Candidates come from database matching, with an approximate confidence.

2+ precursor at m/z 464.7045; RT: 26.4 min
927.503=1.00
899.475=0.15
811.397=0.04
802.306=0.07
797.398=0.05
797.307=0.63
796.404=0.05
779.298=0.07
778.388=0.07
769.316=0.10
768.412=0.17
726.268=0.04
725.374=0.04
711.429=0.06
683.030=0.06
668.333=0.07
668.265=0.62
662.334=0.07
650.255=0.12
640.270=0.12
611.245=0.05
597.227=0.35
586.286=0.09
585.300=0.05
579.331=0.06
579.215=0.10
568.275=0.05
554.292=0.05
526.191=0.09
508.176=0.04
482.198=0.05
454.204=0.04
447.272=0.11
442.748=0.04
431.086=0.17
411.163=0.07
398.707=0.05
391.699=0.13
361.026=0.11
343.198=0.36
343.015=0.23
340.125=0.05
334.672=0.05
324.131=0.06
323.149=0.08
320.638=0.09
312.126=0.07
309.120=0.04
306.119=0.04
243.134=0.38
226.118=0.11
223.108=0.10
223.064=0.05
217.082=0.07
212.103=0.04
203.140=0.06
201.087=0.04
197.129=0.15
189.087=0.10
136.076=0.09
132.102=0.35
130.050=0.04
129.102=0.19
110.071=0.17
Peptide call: GEHSDAAEL - 0.99
Modified residues: none
Chemical formula: C37H57N11O17
Explained intensity: 40%
Bonds covered: 6 of 8
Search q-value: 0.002
From protein: Protein Hook homolog 3 (HOOK3, Q86VS8)
Residues the ladder does not order: G1-H3
Fragment matches:
927.503=1.00 (?)
899.475=0.15 (?)
811.397=0.04 (?)
802.306=0.07 (?)
797.398=0.05 (?)
797.307=0.63 (b8)
796.404=0.05 (?)
779.298=0.07 (b8-18)
778.388=0.07 (?)
769.316=0.10 (a8)
768.412=0.17 (?)
726.268=0.04 (?)
725.374=0.04 (?)
711.429=0.06 (?)
683.030=0.06 (?)
668.333=0.07 (?)
668.265=0.62 (b7)
662.334=0.07 (?)
650.255=0.12 (b7-18)
640.270=0.12 (a7)
611.245=0.05 (?)
597.227=0.35 (b6)
586.286=0.09 (?)
585.300=0.05 (?)
579.331=0.06 (?)
579.215=0.10 (b6-18)
568.275=0.05 (?)
554.292=0.05 (?)
526.191=0.09 (b5)
508.176=0.04 (b5-18)
482.198=0.05 (?)
454.204=0.04 (?)
447.272=0.11 (?)
442.748=0.04 (?)
431.086=0.17 (?)
411.163=0.07 (b4)
398.707=0.05 (?)
391.699=0.13 (?)
361.026=0.11 (?)
343.198=0.36 (?)
343.015=0.23 (?)
340.125=0.05 (int HSD)
334.672=0.05 (?)
324.131=0.06 (b3)
323.149=0.08 (?)
320.638=0.09 (?)
312.126=0.07 (?)
309.120=0.04 (?)
306.119=0.04 (b3-18)
243.134=0.38 (y2-18)
226.118=0.11 (?)
223.108=0.10 (?)
223.064=0.05 (?)
217.082=0.07 (?)
212.103=0.04 (?)
203.140=0.06 (?)
201.087=0.04 (?)
197.129=0.15 (?)
189.087=0.10 (?)
136.076=0.09 (?)
132.102=0.35 (y1)
130.050=0.04 (?)
129.102=0.19 (?)
110.071=0.17 (H immonium)
Further peaks fit a co-eluting peptide: KDVPNNQL, 2+, precursor 464.25. Ions: b3 343.198, b5 554.292, y5 585.300, b6 668.333

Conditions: Species sampled: Homo sapiens. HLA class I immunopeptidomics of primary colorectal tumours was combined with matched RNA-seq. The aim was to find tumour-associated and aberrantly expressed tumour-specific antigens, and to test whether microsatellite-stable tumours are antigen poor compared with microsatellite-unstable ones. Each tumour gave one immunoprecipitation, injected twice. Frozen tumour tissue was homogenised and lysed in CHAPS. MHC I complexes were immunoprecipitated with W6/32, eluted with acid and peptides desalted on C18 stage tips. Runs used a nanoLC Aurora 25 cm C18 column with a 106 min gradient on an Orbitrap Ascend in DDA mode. Sample details: material: primary tumor tissue (large intestine); clinical group: colorectal adenocarcinoma; extract: HLA class I peptides (W6/32 immunoprecipitation). These peptides were analyzed without prior protease digestion. Acquisition instrument: Orbitrap Ascend.